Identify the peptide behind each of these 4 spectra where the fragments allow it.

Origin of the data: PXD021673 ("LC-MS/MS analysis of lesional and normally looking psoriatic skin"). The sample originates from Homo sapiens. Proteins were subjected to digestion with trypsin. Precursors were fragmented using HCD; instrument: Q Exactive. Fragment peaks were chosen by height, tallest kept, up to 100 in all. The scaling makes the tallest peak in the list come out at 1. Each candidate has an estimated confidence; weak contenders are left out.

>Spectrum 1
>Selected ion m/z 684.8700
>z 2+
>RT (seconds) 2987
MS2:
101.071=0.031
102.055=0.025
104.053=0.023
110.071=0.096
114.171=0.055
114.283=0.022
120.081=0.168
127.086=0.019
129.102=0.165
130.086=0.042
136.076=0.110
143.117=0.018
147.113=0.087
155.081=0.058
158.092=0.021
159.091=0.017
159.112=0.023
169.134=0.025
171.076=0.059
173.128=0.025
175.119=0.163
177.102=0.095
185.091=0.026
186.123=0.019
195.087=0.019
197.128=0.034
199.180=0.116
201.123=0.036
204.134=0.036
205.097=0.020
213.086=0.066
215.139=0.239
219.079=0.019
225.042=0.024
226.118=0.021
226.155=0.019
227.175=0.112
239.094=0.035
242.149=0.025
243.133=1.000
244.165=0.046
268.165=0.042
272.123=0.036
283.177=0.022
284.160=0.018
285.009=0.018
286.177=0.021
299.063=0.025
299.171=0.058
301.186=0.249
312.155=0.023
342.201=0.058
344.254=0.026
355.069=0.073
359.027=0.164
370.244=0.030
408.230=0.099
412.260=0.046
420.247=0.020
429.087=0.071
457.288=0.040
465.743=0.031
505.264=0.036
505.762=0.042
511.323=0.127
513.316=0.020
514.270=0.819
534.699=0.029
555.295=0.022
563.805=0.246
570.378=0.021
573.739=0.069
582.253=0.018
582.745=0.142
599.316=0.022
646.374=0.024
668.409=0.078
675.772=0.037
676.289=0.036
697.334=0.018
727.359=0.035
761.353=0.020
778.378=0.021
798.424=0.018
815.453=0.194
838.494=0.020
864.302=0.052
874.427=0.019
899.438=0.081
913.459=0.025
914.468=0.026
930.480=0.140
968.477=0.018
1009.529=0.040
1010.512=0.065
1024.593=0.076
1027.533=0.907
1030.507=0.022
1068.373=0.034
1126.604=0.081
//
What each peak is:
y1 147.113
y2 244.165
y3 301.186
y4 457.288
y7 815.453
y7 2+ 408.230
y8 930.480
y8 2+ 465.743
y9 1027.533
y9 2+ 514.270
y10 1126.604
y10 2+ 563.805
b2 243.133
b3 342.201
y1-H2O 129.102
y1-NH3 130.086
y2-H2O 226.155
y3-H2O 283.177
y3-NH3 284.160
y7-NH3 798.424
y8-NH3 913.459
y9-H2O 1009.529
y9-NH3 1010.512
y9-H2O 2+ 505.264
y9-NH3 2+ 505.762
y10-NH3 2+ 555.295
a2 215.139
internal GP-CO 127.086
internal GP 155.081
internal VP-CO 169.134
internal PD-CO 185.091
internal VP 197.128
internal PD 213.086
internal VPD 312.155
internal PDMNIR 727.359
imm E 102.055
imm M 104.053
y8-NH3 M+1 914.468
Call: LEVPDMNIRGPK - 0.99
Theoretical neutral mass: 1367.7231 Da
Precursor mass error: +1.7 ppm
Explained intensity: 63%
Taxon: Homo sapiens
Measured neutral mass: 1367.725 Da

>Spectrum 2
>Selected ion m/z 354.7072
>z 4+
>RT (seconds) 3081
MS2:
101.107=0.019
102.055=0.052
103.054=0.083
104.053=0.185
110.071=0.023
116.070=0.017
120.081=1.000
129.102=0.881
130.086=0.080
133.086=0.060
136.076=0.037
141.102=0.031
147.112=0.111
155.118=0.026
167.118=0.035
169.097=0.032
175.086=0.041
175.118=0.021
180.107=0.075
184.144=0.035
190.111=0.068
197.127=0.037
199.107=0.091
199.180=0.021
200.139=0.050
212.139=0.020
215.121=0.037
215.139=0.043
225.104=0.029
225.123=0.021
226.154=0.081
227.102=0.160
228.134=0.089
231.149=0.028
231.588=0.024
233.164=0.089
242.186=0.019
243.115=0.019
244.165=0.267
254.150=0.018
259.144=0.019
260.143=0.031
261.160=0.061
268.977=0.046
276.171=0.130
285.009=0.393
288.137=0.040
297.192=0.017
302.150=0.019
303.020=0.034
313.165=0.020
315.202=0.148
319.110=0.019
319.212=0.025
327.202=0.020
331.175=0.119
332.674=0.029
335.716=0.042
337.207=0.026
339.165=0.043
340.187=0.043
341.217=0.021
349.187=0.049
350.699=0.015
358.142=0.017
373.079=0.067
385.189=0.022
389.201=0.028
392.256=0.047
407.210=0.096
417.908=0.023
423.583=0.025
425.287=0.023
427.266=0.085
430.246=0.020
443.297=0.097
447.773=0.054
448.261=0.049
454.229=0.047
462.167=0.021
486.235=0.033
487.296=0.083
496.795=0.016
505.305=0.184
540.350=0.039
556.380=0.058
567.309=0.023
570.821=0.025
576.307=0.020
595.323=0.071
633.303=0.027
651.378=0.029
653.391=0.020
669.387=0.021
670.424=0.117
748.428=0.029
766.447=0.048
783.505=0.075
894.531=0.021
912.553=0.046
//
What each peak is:
y1 147.112
y2 244.165
y3 315.202
y4 443.297
y5 556.380
y6 670.424
y6 2+ 335.716
y7 783.505
y7 2+ 392.256
y8 912.553
y9 2+ 505.305
y9 3+ 337.207
y10 2+ 570.821
y11 3+ 423.583
b2 276.171
b3 407.210
b5 633.303
y1-H2O 129.102
y1-NH3 130.086
y2-H2O 226.154
y3-H2O 297.192
y4-H2O 425.287
y6-NH3 653.391
y6-NH3 2+ 327.202
y8-H2O 894.531
y8-H2O 2+ 447.773
y8-NH3 2+ 448.261
y9-NH3 2+ 496.795
b2-NH3 259.144
b3-H2O 389.201
internal AP-CO 141.102
internal AP 169.097
internal PE-CO 199.107
internal KA 200.139
internal PE 227.102
internal IN 228.134
internal IK 242.186
internal KM 260.143
internal PEI 340.187
internal INI 341.217
internal MPE 358.142
internal NIKA 427.266
internal PEIN 454.229
internal KMPE 486.235
internal PEINI 567.309
imm K 101.107
imm E 102.055
imm M 104.053
imm F 120.081
Call: FKMPEINIKAPK - 0.99
Theoretical neutral mass: 1414.8006 Da
Precursor mass error: -0.7 ppm
Explained intensity: 68%
Taxon: Homo sapiens
Measured neutral mass: 1414.800 Da

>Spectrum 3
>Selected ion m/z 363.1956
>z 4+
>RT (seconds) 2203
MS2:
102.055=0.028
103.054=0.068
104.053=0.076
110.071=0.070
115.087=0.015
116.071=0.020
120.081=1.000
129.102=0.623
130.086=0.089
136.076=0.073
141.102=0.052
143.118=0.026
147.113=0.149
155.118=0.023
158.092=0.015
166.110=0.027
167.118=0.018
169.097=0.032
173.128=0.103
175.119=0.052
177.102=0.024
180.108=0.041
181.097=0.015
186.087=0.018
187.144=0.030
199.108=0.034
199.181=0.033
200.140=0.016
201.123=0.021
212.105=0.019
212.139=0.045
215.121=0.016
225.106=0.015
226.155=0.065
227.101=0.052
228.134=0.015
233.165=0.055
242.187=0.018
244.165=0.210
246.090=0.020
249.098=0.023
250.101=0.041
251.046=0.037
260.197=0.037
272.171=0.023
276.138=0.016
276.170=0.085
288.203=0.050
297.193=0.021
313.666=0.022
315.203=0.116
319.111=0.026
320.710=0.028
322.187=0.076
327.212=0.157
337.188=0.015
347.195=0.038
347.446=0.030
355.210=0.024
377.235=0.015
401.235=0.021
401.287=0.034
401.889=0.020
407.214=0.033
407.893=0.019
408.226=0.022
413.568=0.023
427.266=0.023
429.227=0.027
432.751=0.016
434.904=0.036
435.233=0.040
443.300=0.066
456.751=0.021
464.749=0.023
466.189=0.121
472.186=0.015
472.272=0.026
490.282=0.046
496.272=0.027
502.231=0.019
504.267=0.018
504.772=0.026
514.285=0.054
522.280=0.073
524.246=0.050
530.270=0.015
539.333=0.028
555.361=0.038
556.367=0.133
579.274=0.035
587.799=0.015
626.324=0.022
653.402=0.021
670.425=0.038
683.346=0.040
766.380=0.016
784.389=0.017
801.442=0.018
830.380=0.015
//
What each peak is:
y1 147.113
y2 244.165
y3 315.203
y4 443.300
y6 670.425
y9 2+ 522.280
y10 2+ 587.799
y11 3+ 434.904
b2 276.170
b3 407.214
b4 504.267
y1-H2O 129.102
y1-NH3 130.086
y2-H2O 226.155
y3-H2O 297.193
y6-NH3 653.402
y8-H2O 2+ 464.749
y9-CH4SO 2+ 490.282
p-CH4SO 4+ 347.195
internal NIKA 427.266
imm E 102.055
imm M 104.053
imm F 120.081
p-CH4SO 4+ M+1 347.446
Call: FKMPEM(+15.99)NIKAPK - 0.60 or FKM(+15.99)PEMNIKAPK - 0.40
Taxon: Homo sapiens
Measured neutral mass: 1448.753 Da

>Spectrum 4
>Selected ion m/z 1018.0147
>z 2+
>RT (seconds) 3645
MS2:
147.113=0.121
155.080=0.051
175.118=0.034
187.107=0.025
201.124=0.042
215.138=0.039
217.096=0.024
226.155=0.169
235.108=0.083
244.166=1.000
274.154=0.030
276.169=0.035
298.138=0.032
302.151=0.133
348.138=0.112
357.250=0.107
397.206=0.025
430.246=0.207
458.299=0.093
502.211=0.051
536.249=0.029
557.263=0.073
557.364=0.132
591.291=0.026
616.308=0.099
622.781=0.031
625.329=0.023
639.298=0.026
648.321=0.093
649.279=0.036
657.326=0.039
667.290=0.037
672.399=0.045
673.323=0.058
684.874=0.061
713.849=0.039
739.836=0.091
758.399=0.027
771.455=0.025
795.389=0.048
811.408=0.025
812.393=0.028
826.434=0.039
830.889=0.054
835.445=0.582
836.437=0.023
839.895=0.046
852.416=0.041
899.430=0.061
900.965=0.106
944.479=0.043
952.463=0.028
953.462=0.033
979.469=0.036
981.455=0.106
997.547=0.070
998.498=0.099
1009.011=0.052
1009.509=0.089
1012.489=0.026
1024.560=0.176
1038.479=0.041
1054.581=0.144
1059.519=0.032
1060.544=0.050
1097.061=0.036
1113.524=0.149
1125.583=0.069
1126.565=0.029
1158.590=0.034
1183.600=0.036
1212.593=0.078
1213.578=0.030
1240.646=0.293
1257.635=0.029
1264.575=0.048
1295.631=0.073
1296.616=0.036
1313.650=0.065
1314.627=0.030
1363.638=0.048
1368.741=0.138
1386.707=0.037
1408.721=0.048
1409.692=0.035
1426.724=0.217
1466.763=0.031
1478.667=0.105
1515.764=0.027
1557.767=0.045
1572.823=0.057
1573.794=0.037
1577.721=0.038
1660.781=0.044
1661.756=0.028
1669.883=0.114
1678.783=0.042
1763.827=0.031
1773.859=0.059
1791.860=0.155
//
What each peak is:
y1 147.113
y2 244.166
y3 357.250
y4 458.299
y5 557.364
y6 672.399
y7 771.455
y9 997.547
y10 1054.581
y12 1240.646
y13 1368.741
y13 2+ 684.874
y14 2+ 758.399
y15 1572.823
y16 1669.883
y16 2+ 835.445
y17 2+ 900.965
y18 2+ 944.479
b2 235.108
b6 667.290
b7 795.389
b8 852.416
b9 981.455
b10 1038.479
b12 1264.575
b13 1363.638
b14 1478.667
b14 2+ 739.836
b15 1577.721
b16 1678.783
b16 2+ 839.895
b17 1791.860
y2-H2O 226.155
y16-H2O 2+ 826.434
b2-H2O 217.096
b3-H2O 348.138
b5-H2O 502.211
b6-H2O 649.279
b13-H2O 2+ 673.323
b16-H2O 1660.781
b16-NH3 1661.756
b16-H2O 2+ 830.889
b17-H2O 1773.859
a6 639.298
a9 953.462
p-H2O 2+ 1009.011
p-NH3 2+ 1009.509
internal PG 155.080
internal VT 201.124
internal TL 215.138
internal FK 276.169
internal PGF 302.151
internal PGFK 430.246
internal PGFKGE 616.308
Call: FSMPGFKGEGPEVDVTLPK - 0.99
Theoretical neutral mass: 2034.0132 Da
Precursor mass error: +0.8 ppm
Explained intensity: 71%
Taxon: Homo sapiens
Measured neutral mass: 2034.015 Da